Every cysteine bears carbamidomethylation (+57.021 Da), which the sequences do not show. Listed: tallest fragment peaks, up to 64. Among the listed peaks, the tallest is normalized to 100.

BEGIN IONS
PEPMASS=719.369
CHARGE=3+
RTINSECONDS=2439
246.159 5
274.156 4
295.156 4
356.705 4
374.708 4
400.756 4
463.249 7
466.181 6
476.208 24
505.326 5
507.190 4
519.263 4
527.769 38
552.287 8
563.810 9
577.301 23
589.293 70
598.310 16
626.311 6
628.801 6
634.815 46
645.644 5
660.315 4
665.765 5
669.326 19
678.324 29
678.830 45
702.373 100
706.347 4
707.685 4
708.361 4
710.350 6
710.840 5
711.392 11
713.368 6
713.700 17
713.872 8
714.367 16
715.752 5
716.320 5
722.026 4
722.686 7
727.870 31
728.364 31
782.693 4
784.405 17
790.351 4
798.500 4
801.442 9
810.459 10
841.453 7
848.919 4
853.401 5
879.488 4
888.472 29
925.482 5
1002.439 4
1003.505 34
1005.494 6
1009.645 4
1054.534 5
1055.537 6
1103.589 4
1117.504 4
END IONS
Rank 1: KHNFAIVDEVDSVLIDDAR
Confidence: confident, 99%
Monoisotopic mass: 2155.0909 Da | Bonds covered: 12 of 18 | Observed mass: 2155.085 Da | Stretches of unproven order: K1-A5, A18-R19
Fragment assignments: 246.16 is y2 | 295.16 is y5^2 | 463.25 is b8^2 | 476.21 is y4 | 519.26 is b9-17^2 | 527.77 is b9^2 | 577.30 is b10^2 | 589.29 is y5 | 598.31 is b5 | 626.31 is b11-17^2 | 634.82 is b11^2 | 669.33 is b12-18^2 | 678.32 is b12^2 | 678.83 is b12^2 iso1 | 702.37 is y6 | 711.39 is b6 | 713.37 is p-18^3 | 713.70 is p-17^3 | 714.37 is y13-18^2 | 727.87 is b13^2 | 784.41 is b14^2 | 801.44 is y7 | 810.46 is b7 | 888.47 is y8 | 925.48 is b8 | 1003.51 is y9 | 1005.49 is y18-18^2 | 1054.53 is b9 | 1055.54 is b9 iso1

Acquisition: Sample origin: Flavobacterium sp. F52. Protease for the digest: trypsin. Acquisition was done on Orbitrap Fusion.